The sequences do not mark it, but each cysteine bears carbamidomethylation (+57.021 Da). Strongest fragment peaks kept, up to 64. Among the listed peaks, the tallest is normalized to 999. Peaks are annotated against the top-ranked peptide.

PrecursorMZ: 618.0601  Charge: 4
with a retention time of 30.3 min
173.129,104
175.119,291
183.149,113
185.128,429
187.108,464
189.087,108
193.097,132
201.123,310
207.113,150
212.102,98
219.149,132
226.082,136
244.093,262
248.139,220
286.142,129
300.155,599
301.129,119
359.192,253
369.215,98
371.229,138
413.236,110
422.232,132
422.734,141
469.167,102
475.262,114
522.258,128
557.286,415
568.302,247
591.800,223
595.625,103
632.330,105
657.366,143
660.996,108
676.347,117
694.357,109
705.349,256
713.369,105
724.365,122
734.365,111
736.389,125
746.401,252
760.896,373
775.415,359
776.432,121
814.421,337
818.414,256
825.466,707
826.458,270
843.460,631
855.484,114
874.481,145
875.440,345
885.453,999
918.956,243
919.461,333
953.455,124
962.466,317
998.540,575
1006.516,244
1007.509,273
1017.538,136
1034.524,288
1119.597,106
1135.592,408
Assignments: nothing assigned
Assignment: not identified
Precursor neutral mass: 2468.211 Da

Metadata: Proteolysis: trypsin. The spectra come from Q Exactive HF, and fragmentation was by HCD.